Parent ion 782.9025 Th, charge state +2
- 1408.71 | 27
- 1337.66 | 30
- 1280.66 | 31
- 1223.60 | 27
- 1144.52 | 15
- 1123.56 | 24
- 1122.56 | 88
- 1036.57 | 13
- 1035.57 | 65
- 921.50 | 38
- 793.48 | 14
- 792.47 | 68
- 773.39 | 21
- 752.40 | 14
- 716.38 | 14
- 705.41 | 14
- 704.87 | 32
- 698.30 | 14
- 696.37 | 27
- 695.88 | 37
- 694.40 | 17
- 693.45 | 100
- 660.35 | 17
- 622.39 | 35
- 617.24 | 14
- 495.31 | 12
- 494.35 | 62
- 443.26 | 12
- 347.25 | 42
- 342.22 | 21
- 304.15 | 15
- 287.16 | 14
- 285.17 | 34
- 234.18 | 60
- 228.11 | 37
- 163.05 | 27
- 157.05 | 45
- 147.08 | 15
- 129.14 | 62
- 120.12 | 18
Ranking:
  (carb)-IAGGTSNEVAQFLSK, probability 85%
Elemental formula: C67H109N19O24 | Calculated mass: 1563.7893 Da | Precursor error: +0.7 ppm | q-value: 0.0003 | Protein: Epithelial splicing regulatory protein 1 (ESRP1, Q6NXG1) | Protein positions: 308-322 | Species: Homo sapiens
Peak annotations:
m/z 147.08: y1
m/z 234.18: y2
m/z 347.25: y3
m/z 494.35: y4
m/z 622.39: y5
m/z 693.45: y6
m/z 792.47: y7
m/z 921.50: y8
m/z 1035.57: y9
m/z 1122.56: y10
m/z 1223.60: y11
m/z 1280.66: y12
m/z 1337.66: y13
m/z 1408.71: y14
m/z 704.87: y14 2+
m/z 157.05: b1
m/z 228.11: b2
m/z 285.17: b3
m/z 342.22: b4
m/z 443.26: b5
m/z 773.39: b8
m/z 660.35: y13-H2O 2+
m/z 129.14: a1
m/z 120.12: immonium F
m/z 495.31: y4 M+1
m/z 694.40: y6 M+1
m/z 793.48: y7 M+1
m/z 1036.57: y9 M+1
m/z 1123.56: y10 M+1

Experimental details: organism=Homo sapiens. Digestion was done with trypsin. Tandem mass spectra were obtained on Orbitrap Fusion Lumos by means of HCD fragmentation. The fragment scans are low resolution (about ±0.5 m/z).